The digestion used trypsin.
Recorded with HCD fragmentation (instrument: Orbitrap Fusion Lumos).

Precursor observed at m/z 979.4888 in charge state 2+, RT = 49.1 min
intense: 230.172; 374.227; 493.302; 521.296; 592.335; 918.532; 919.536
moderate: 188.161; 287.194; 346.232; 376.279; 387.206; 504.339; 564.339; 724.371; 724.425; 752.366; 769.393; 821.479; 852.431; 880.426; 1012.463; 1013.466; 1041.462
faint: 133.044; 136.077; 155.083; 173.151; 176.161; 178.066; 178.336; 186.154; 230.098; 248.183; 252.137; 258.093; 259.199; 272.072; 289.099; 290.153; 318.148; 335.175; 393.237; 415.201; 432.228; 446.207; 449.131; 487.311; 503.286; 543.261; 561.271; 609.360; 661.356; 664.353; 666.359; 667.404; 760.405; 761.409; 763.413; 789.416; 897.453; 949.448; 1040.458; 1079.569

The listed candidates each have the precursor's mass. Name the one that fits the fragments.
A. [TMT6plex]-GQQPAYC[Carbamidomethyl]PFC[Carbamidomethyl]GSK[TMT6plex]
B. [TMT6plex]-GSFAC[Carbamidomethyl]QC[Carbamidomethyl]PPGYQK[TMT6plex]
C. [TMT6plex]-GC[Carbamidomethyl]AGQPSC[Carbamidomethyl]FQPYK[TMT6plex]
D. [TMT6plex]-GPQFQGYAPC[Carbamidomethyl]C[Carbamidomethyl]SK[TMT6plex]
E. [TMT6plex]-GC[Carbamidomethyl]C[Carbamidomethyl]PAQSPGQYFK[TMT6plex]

Answer: B
Number of matched b and y ions: 2 for A, 13 for B, 2 for C, 3 for D and 2 for E.

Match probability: 99%
Assigned peaks: 376.279 y1; 504.339 y2; 667.404 y3; 724.425 y4; 821.479 y5; 918.532 y6; 287.194 b1; 374.227 b2; 521.296 b3; 592.335 b4; 752.366 b5; 880.426 b6; 1040.458 b7; 487.311 y2-NH3; 503.286 b3-H2O; 259.199 a1; 346.232 a2; 493.302 a3; 564.339 a4; 724.371 a5; 852.431 a6; 1012.463 a7; 155.083 internal-PG; 230.098 internal-C[Carbamidomethyl]P-CO; 252.137 internal-PPG; 258.093 internal-C[Carbamidomethyl]P; 289.099 internal-C[Carbamidomethyl]Q; 318.148 internal-PGY; 415.201 internal-PPGY; 446.207 internal-PGYQ; 449.131 internal-C[Carbamidomethyl]QC[Carbamidomethyl]; 543.261 internal-PPGYQ; 133.044 imm(C(cam)); 136.077 imm(Y); 230.172 whole tag; 919.536 y6 13C